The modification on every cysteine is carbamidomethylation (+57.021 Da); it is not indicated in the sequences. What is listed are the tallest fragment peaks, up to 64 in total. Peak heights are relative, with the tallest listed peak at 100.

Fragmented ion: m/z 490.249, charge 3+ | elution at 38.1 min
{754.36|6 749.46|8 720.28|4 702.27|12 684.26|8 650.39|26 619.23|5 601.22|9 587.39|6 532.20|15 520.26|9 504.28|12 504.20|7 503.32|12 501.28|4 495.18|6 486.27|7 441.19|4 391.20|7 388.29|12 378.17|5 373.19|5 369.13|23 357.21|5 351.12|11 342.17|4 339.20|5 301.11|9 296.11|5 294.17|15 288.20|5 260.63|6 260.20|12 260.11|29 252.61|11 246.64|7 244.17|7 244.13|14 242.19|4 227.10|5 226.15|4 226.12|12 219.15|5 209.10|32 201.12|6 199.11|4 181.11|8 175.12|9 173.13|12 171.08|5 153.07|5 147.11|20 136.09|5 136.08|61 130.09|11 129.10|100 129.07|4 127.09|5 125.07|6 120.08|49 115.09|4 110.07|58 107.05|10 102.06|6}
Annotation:
m/z 147.11: y1
m/z 260.20: y2
m/z 388.29: y3
m/z 503.32: y4
m/z 650.39: y5
m/z 749.46: y6
m/z 209.10: b2
m/z 369.13: b3
m/z 532.20: b4
m/z 619.23: b5
m/z 720.28: b6
m/z 129.10: y1-H2O
m/z 130.09: y1-NH3
m/z 242.19: y2-H2O
m/z 351.12: b3-H2O
m/z 601.22: b5-H2O
m/z 301.11: b5-H2O++
m/z 702.27: b6-H2O
m/z 181.11: a2
m/z 504.20: a4
m/z 173.13: int. TV-CO
m/z 201.12: int. TV
m/z 244.13: int. DK
m/z 357.21: int. DKL
m/z 391.20: int. FDK
m/z 504.28: int. FDKL
m/z 110.07: H immonium
m/z 120.08: F immonium
m/z 136.08: Y immonium
Rank 1: HACYSTVFDKLK, probability 99%
Modified residues: only the fixed ones; Calculated mass: 1467.7180 Da; Explained intensity: 70%; Backbone bonds with an ion: 10 of 11; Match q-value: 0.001; Protein: Albumin (ALB, P02769); Residues: 390-401; Order not fixed by the main ion series: H1-A2

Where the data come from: The sample derives from Bos taurus. Conditions of this sample: material: commercial serum albumin preparation; commercial source: Sigma-Aldrich; extract: reduced, carbamidomethylated, trypsin digest. For digestion, trypsin was used. The measurements used Q Exactive as the mass spectrometer and HCD for fragmentation.